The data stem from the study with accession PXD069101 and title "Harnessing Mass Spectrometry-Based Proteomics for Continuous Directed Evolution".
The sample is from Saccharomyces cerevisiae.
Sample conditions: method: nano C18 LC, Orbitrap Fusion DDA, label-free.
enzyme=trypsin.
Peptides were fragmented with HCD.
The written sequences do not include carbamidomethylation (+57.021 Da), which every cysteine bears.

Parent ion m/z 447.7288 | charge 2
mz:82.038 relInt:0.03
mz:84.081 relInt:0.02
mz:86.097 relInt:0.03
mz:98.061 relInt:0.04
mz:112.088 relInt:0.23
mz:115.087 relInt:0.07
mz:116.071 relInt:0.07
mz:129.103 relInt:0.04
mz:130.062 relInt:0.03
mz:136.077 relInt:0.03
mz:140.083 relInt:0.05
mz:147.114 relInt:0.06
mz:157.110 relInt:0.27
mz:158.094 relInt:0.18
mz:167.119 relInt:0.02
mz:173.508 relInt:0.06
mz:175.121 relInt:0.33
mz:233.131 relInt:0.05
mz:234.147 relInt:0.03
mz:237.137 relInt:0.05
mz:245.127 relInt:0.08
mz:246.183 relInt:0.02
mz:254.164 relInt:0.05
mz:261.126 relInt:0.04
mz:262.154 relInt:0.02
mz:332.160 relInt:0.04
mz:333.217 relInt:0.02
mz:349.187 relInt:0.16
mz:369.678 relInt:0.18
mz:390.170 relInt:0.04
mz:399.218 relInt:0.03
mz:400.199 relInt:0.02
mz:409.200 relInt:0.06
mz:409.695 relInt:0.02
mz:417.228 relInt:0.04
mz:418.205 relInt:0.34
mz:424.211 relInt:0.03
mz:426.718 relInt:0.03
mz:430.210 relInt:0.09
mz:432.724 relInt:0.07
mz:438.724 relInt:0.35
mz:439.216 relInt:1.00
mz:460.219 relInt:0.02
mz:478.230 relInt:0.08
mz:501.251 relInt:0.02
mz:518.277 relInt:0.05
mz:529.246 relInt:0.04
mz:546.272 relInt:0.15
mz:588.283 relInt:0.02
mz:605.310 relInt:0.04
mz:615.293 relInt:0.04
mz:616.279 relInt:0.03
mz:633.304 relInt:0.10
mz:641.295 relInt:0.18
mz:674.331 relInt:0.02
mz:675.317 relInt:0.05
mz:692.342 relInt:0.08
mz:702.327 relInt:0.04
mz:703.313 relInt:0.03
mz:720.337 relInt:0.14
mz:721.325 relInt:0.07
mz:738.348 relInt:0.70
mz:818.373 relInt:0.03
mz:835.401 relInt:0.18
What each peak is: 175.121: y1+; 262.154: y2+; 349.187: y3+; 478.230: y4+; 641.295: y5+; 738.348: y6+; 369.678: y6++; 254.164: b2+; 417.228: b3+; 546.272: b4+; 633.304: b5+; 720.337: b6+; 157.110: y1-H2O+; 158.094: y1-NH3+; 245.127: y2-NH3+; 332.160: y3-NH3+; 460.219: y4-H2O+; 721.325: y6-NH3+; 237.137: b2-NH3+; 399.218: b3-H2O+; 400.199: b3-NH3+; 529.246: b4-NH3+; 615.293: b5-H2O+; 616.279: b5-NH3+; 702.327: b6-H2O+; 703.313: b6-NH3+; 518.277: a4+; 605.310: a5+; 692.342: a6+; 438.724: p-H2O++; 439.216: p-NH3++; 233.131: internal PY-CO; 261.126: internal PY; 390.170: internal PYE; 112.088: immonium R-NH3; 136.077: immonium Y
Suggested sequence: RPYESSR
Est. probability: 99%
Modified residues: none | Molecular formula: C37H59N13O13 | Explained intensity: 76% | Bond coverage: 6 of 6 | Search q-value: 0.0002 | Precursor neutral mass: 893.443 Da